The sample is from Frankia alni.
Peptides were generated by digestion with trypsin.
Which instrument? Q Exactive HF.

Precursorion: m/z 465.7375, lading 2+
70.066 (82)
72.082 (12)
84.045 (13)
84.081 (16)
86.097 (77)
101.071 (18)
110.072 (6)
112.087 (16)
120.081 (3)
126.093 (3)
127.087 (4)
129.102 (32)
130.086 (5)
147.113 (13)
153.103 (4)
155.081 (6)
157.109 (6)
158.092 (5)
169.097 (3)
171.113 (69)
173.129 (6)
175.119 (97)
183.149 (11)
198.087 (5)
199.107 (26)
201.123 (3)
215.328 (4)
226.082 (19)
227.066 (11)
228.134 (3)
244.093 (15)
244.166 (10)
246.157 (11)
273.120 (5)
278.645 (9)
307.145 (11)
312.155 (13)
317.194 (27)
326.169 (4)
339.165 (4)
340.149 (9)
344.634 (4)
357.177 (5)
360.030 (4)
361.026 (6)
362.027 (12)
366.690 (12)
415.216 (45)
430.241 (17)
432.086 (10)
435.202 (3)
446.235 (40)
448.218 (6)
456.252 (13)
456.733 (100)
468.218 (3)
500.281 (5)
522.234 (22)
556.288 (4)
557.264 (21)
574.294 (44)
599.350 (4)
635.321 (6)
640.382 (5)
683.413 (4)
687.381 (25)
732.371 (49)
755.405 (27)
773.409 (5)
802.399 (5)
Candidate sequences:
1. QDIQEAAR, 0.99
Formula: C37H63N13O15; Share of listed intensity explained: 49%; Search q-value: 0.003; Protein: Dihydrolipoamide acetyltransferase component of pyruvate dehydrogenase complex (sucB, Q0RFF3); Species: Frankia alni
Fragment matches:
84.045,imm. E-18
86.097,imm. L/I
101.071,a1
112.087,imm. R-17
157.109,y1-18
158.092,y1-17
175.119,y1
226.082,b2-18
227.066,b2-17
244.093,b2
246.157,y2
278.645,y5-18^2+
317.194,y3
339.165,b3-18
340.149,b3-17
357.177,b3
446.235,y4
456.733,precursor-18^2+
556.288,y5-18
557.264,y5-17
574.294,y5
687.381,y6
802.399,y7